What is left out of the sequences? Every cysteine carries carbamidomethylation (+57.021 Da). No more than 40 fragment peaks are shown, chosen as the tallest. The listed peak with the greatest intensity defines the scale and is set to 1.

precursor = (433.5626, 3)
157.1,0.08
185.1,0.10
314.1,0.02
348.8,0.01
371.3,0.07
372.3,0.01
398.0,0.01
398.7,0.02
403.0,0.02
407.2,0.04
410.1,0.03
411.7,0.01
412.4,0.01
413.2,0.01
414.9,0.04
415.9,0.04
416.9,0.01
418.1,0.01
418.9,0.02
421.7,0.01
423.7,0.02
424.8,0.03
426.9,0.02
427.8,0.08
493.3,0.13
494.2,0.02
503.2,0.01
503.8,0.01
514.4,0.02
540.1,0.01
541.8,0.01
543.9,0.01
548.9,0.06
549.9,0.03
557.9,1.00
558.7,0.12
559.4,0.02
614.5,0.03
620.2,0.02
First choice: ALEMIGLVHCR
Conf.: confident
Elemental formula: C55H95N17O15S2
Calculated monoisotopic mass: 1297.6635 Da
Matched intensity: 60%
Bond coverage: 4 of 10
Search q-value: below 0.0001
Observed mass: 1297.666 Da
Matched peaks:
  185.1 b2
  314.1 b3
  371.3 y6^2
  493.3 y8^2
  557.9 y9^2
  614.5 y10^2

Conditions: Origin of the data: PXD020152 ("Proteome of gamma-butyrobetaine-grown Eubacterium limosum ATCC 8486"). Organism: Eubacterium limosum. Experimental condition: strain: ATCC 8486; genome: CP019962.1; material: cells; treatment: gamma-butyrobetaine as growth substrate; dose: 50 mM; medium: defined anaerobic low salt medium. Enzyme: trypsin. Source instrument: Orbitrap Fusion. Expect fragment mass errors of up to 0.5 m/z.